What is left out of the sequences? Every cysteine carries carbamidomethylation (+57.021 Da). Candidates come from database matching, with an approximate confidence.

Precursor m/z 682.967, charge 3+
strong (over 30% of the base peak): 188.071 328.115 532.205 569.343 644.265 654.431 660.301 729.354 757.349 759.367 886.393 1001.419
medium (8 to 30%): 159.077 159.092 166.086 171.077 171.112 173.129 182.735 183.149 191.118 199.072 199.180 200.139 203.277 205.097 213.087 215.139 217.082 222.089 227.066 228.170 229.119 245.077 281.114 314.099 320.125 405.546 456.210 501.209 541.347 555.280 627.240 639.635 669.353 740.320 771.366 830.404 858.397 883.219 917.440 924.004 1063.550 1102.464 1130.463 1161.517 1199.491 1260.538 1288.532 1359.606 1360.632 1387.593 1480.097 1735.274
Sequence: DERENIEDESAVKPDDW, confident
PTMs: none | Matched intensity: 67% | Bond coverage: 12 of 16 | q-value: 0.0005 | Protein's organism: Caenorhabditis elegans | Neutral mass: 2045.879 Da | Residues the ladder does not order: D1-E2, R3-N5, P14-D15
What each peak is: 159.077 = internal SA | 159.092 = imm(W) | 171.112 = internal AV | 205.097 = y(1) | 213.087 = internal PD | 217.082 = a(2) | 227.066 = b(2)-H2O | 228.170 = internal VK | 245.077 = b(2) | 320.125 = y(2) | 328.115 = internal PDD | 456.210 = internal KPDD | 501.209 = b(8)(2+) | 532.205 = y(4) | 627.240 = b(5)-NH3 | 644.265 = b(5) | 660.301 = y(5) | 729.354 = a(6) | 740.320 = b(6)-NH3 | 757.349 = b(6) | 759.367 = y(6) | 830.404 = y(7) | 858.397 = a(7) | 886.393 = b(7) | 917.440 = y(8) | 1001.419 = b(8) | 1102.464 = a(9) | 1130.463 = b(9) | 1161.517 = y(10) | 1199.491 = b(10)-H2O | 1260.538 = a(11) | 1288.532 = b(11) | 1359.606 = a(12) | 1387.593 = b(12)

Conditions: The biological source of the sample is Caenorhabditis elegans. The protease here was chymotrypsin.